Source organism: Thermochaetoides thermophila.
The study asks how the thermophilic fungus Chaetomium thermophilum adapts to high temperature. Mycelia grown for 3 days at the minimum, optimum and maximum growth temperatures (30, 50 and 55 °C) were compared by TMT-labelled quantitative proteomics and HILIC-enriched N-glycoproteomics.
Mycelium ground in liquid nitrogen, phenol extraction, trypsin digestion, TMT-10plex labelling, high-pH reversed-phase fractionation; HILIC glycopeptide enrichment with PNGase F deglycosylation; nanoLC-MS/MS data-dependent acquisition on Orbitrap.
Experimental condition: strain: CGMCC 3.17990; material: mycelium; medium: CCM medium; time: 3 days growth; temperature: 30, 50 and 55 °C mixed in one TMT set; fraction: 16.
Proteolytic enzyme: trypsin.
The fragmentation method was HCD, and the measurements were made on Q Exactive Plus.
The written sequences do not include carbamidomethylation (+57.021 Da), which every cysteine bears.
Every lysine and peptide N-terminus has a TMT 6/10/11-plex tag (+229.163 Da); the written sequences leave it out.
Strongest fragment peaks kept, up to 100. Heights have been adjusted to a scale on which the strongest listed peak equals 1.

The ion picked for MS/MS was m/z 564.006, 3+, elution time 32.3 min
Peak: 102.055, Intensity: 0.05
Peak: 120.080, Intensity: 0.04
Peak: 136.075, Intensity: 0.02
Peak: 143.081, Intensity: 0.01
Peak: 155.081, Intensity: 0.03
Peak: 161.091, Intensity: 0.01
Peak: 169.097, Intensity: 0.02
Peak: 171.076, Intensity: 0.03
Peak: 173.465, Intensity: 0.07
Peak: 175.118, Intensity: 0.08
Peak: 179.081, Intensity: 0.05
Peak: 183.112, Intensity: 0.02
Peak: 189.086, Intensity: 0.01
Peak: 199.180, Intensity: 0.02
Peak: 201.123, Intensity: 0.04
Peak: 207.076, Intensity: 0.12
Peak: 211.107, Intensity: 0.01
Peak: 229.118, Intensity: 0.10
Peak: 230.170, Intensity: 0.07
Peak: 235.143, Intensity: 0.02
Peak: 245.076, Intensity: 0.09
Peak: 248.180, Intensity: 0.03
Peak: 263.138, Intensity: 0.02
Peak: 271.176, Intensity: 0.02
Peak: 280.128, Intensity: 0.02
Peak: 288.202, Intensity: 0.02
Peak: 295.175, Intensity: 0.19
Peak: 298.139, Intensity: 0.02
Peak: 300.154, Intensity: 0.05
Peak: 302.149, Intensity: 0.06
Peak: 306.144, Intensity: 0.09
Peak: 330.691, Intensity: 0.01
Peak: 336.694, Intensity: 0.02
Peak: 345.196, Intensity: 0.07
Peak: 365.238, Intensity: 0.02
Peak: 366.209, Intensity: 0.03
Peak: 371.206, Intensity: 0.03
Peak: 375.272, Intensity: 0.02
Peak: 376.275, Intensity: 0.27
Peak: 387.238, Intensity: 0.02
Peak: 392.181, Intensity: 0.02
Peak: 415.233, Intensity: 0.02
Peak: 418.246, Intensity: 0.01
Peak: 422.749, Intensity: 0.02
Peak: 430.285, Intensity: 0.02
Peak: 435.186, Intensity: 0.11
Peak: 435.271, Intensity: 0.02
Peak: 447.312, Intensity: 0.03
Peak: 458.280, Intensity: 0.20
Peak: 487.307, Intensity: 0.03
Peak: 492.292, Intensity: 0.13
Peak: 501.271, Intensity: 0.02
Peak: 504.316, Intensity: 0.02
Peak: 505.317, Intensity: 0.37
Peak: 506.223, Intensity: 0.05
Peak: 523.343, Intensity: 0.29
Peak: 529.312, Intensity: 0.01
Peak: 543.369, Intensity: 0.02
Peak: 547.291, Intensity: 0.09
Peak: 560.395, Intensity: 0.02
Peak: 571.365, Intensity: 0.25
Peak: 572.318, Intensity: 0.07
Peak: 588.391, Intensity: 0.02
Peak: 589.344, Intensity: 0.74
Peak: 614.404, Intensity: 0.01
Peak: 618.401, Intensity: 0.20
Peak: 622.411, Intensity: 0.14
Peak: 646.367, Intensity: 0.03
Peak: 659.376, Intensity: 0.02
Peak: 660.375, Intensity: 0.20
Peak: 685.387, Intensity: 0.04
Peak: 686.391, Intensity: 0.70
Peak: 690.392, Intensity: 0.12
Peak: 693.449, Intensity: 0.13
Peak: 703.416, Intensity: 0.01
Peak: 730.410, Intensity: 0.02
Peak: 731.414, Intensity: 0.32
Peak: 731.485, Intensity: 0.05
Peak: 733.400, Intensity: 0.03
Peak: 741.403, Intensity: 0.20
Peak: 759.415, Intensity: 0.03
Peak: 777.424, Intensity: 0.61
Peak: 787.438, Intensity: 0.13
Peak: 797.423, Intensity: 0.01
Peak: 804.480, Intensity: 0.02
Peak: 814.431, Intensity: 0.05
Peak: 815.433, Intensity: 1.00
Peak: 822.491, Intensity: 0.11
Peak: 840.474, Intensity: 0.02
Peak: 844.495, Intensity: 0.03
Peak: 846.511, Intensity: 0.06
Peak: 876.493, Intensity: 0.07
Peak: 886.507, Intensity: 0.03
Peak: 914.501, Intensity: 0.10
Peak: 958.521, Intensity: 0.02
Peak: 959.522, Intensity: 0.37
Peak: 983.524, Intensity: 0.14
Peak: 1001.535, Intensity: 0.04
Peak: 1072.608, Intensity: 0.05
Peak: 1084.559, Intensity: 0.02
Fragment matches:
E immonium: 102.055
tag ion: 230.170
int(ALD): 300.154
y1: 376.275
b2: 418.246
y2-H2O: 487.307
y2: 505.317
b3: 547.291
y3: 618.401
b4: 660.375
a5: 703.416
b5: 731.414
y4: 731.485
b6: 844.495
y5: 846.511
b7: 959.522
b8: 1072.608
Possible identities: {"TSELALDLLEK": "99%"}
Molecular formula: C70[13C]8H134N14[15N]2O24
Calculated mass: 1688.9966 Da
Backbone bonds with an ion: 9 of 10
Organism: Chaetomium thermophilum
Precursor neutral mass: 1688.996 Da
Order not fixed by the main ion series: T1-S2